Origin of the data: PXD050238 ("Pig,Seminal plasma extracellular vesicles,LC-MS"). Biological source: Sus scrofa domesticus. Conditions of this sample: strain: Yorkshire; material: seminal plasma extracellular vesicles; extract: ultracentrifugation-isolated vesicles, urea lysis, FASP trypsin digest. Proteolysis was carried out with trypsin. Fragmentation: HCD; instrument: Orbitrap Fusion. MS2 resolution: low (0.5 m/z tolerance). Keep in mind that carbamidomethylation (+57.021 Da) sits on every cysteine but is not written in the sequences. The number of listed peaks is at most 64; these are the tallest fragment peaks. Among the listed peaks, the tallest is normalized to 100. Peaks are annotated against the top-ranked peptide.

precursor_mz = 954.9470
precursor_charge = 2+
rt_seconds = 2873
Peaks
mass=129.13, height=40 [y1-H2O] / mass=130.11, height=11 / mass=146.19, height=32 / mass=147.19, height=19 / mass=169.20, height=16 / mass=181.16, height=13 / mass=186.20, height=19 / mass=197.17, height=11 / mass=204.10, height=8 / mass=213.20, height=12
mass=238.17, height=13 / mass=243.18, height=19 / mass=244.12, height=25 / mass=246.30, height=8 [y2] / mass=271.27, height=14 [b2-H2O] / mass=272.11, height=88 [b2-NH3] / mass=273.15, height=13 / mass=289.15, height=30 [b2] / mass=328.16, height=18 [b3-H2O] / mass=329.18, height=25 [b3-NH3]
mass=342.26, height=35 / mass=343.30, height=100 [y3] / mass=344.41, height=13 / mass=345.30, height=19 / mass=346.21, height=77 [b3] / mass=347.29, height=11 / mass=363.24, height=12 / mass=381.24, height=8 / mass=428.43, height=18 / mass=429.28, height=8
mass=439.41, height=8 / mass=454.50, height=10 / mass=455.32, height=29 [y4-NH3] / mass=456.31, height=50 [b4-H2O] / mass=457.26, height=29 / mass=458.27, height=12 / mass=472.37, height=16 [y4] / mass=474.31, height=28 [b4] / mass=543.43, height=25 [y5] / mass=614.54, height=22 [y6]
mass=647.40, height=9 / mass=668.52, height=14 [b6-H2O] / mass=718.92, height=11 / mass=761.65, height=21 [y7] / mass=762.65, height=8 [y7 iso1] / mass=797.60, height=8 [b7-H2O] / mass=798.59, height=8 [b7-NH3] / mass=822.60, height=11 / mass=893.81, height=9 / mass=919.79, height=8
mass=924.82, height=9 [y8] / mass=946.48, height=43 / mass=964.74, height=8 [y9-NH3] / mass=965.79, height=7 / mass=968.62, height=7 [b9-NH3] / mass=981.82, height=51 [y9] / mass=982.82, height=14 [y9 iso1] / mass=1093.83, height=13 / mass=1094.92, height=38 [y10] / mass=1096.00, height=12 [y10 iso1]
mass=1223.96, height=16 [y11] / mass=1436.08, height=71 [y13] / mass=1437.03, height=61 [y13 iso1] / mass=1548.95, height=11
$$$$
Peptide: QCGQPDELGYFAAEPVK
Est. probability: 99%
Modified residues: only the fixed ones; Theoretical neutral mass: 1907.8724 Da; Error: +3.7 ppm; Intensity explained: 64%; Bonds covered: 13 of 16